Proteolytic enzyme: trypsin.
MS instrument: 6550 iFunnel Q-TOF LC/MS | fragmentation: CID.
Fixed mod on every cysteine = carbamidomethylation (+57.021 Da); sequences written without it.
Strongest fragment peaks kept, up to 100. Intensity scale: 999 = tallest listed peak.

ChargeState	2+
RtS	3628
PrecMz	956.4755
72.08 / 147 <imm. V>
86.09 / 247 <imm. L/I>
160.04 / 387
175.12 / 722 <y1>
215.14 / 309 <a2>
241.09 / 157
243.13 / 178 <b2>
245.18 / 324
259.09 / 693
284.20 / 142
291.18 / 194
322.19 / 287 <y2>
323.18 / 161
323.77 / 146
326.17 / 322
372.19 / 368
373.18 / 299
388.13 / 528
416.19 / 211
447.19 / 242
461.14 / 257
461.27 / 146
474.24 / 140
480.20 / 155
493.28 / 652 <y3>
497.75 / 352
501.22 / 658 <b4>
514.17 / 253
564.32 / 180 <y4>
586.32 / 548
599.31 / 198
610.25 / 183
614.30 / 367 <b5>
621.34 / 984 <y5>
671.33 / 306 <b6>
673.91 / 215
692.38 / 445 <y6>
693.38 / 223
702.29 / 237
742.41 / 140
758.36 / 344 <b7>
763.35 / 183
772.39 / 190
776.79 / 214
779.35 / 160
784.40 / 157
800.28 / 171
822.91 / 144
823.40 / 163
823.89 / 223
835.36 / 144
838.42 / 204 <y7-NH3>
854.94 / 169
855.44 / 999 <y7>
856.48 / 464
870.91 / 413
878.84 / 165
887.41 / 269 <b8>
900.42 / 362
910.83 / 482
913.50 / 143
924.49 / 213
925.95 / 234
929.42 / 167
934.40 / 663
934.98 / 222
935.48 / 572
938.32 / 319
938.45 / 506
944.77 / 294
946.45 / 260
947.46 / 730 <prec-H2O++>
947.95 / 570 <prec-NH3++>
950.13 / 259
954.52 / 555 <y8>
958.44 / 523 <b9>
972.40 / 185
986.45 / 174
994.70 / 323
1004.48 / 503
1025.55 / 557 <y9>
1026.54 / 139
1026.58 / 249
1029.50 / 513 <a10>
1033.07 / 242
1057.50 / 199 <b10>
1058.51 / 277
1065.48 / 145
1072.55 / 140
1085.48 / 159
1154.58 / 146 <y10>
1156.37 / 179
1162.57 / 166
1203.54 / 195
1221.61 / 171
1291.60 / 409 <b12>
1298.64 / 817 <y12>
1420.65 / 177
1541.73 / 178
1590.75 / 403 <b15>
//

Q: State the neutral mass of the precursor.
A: By the relation M = (m/z − 1.00728) × 2, M is 1910.936 Da.

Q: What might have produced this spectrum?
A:
1) IEEELGSEAVYAGAK(carb)FR - 0.90

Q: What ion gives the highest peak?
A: m/z 855.44 is y7: the last 7 residues (YAGAKFR), charge 1+.

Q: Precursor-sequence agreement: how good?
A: theoretical_mz=956.4760; error=-0.5 ppm.

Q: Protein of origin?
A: phosphopyruvate hydratase (L484_003561, W9RDF9, Morus notabilis), residues 422 to 438.

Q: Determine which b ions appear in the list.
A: b2, b4, b5, b6, b7, b8, b9, b10, b12 and b15.